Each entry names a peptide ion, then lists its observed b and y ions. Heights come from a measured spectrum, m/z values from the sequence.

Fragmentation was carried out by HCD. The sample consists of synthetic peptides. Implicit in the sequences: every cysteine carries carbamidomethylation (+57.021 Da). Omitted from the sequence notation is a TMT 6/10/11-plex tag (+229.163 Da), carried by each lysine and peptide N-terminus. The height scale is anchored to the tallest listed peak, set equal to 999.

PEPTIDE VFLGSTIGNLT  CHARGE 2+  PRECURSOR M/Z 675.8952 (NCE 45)
120.066 , 30 y1
233.150 , 50 y2
329.239 , 759 b1
476.307 , 999 b2
589.391 , 460 b3
646.413 , 519 b4
733.445 , 440 b5
834.492 , 280 b6
947.576 , 30 b7
1004.598 , 40 b8

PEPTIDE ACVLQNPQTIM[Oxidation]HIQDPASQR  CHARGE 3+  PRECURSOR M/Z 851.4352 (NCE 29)
175.119 , 78 y1
301.207 , 55 b1
390.210 , 22 y3
461.238 , 67 b2
526.268 , 67 y9++
558.299 , 999 y5
560.306 , 155 b3
599.785 , 44 y10++
656.327 , 22 y11++
801.449 , 266 b5
819.407 , 133 y14++
819.918 , 155 b12++
876.460 , 55 b13++
914.469 , 189 y8
915.492 , 555 b6
940.490 , 22 b14++
998.003 , 133 b15++
1051.528 , 178 y9
1140.603 , 67 b8
1189.593 , 11 b19++
1241.651 , 67 b9
1311.647 , 33 y11
1354.735 , 44 b10
1412.695 , 33 y12
1501.770 , 33 b11

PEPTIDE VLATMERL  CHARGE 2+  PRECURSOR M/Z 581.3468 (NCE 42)
132.102 , 90 y1
288.203 , 509 y2
329.239 , 929 b1
417.246 , 60 y3
442.323 , 539 b2
513.360 , 729 b3
515.799 , 150 b7++
548.286 , 50 y4
614.407 , 999 b4
649.334 , 80 y5
720.371 , 490 y6
745.448 , 250 b5
833.455 , 340 y7
874.491 , 220 b6

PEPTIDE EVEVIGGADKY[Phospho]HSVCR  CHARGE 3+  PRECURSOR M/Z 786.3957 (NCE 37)
175.119 , 779 y1
335.150 , 390 y2
359.213 , 869 b1
434.218 , 170 y3
458.281 , 360 b2
521.250 , 260 y4
587.324 , 999 b3
629.802 , 959 y7++
658.309 , 170 y5
686.392 , 909 b4
728.924 , 150 b10++
751.345 , 170 y10++
779.855 , 270 y11++
799.476 , 470 b5
836.397 , 220 y12++
850.439 , 100 b11++
856.498 , 170 b6
885.932 , 170 y13++
913.519 , 190 b7
918.969 , 90 b12++
950.453 , 90 y14++
984.556 , 100 b8
999.987 , 100 y15++
1092.034 , 330 b15++
1099.583 , 360 b9
1558.703 , 110 y11

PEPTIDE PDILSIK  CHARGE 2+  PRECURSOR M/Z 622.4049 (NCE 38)
327.223 , 10 b1
376.276 , 569 y1
442.250 , 999 b2
489.360 , 150 y2
555.334 , 230 b3
576.392 , 320 y3
668.418 , 170 b4
689.476 , 180 y4
755.450 , 130 b5
802.560 , 200 y5
868.534 , 50 b6
917.587 , 30 y6

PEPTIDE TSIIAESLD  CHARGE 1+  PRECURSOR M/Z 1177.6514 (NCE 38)
247.129 , 10 y2
331.218 , 280 b1
418.250 , 999 b2
531.334 , 909 b3
644.418 , 539 b4
715.455 , 360 b5
844.498 , 240 b6
931.530 , 90 b7

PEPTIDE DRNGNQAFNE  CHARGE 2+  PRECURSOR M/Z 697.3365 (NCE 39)
148.060 , 90 y1
262.103 , 190 y2
345.197 , 320 b1
393.706 , 270 b5++
409.172 , 40 y3
457.736 , 999 b6++
493.254 , 769 b7++
501.298 , 60 b2
566.788 , 280 b8++
623.810 , 280 b9++
672.363 , 30 b4
786.406 , 100 b5
914.464 , 100 b6
985.501 , 120 b7
1049.476 , 60 y9
1132.570 , 30 b8

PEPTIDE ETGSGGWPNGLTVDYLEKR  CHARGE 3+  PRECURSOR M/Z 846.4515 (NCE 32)
175.119 , 170 y1
266.692 , 440 y2++
331.213 , 80 y3++
359.213 , 200 b1
387.755 , 40 y4++
460.260 , 80 b2
469.287 , 999 y5++
517.282 , 40 b3
526.801 , 40 y6++
532.377 , 60 y2
576.335 , 50 y7++
604.314 , 70 b4
626.859 , 70 y8++
661.335 , 40 b5
683.401 , 40 y9++
711.911 , 100 y10++
718.357 , 310 b6
774.503 , 40 y4
817.459 , 559 y12++
904.436 , 629 b7
910.499 , 40 y13++
937.567 , 100 y5
939.010 , 30 y14++
967.520 , 40 y15++
1011.036 , 20 y16++
1039.547 , 50 y17++
1052.594 , 90 y6
1090.071 , 80 y18++
1115.532 , 30 b9
1151.662 , 50 y7
1172.553 , 40 b10
1182.118 , 70 b18++
1252.710 , 90 y8
1285.637 , 20 b11
1536.858 , 20 y11
1600.781 , 40 b14
1633.911 , 20 y12

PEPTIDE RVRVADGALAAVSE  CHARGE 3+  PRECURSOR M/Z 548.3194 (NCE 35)
148.060 , 240 y1
235.092 , 460 y2
334.161 , 10 y3
406.277 , 20 b5++
463.790 , 460 b6++
492.301 , 10 b7++
527.820 , 50 b8++
584.362 , 150 b9++
619.880 , 490 b10++
655.399 , 999 b11++
704.933 , 230 b12++
748.449 , 30 b13++

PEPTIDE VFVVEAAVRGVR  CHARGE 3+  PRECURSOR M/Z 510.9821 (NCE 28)
175.119 , 200 y1
244.159 , 10 y4++
329.239 , 80 b1
331.209 , 100 y3
364.730 , 999 y7++
429.251 , 20 y8++
476.307 , 70 b2
478.785 , 30 y9++
528.320 , 30 y10++
575.375 , 170 b3
600.869 , 50 b9++
601.854 , 180 y11++
629.379 , 50 b10++
674.444 , 110 b4
678.914 , 220 b11++
803.486 , 230 b5
874.524 , 30 b6
945.561 , 10 b7

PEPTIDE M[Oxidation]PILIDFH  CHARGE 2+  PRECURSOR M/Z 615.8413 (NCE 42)
156.077 , 999 y1
303.145 , 220 y2
377.206 , 160 b1
418.172 , 60 y3
474.258 , 10 b2
531.256 , 20 y4
587.342 , 80 b3
644.340 , 10 y5
700.427 , 70 b4
928.538 , 20 b6

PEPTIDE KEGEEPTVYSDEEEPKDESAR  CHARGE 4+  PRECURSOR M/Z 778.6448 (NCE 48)
175.119 , 789 y1
246.156 , 140 y2
294.218 , 150 b1++
333.188 , 450 y3
358.739 , 270 b2++
387.250 , 170 b3++
451.771 , 719 b4++
462.231 , 989 y4
516.292 , 999 b5++
564.819 , 559 b6++
577.258 , 150 y5
580.809 , 50 y8++
587.428 , 230 b1
615.343 , 360 b7++
664.877 , 100 b8++
709.852 , 50 y10++
716.471 , 70 b2
746.408 , 90 b9++
773.492 , 70 b3
847.438 , 70 b11++
902.535 , 170 b4
1031.577 , 270 b5
1160.611 , 20 y8
1229.678 , 40 b7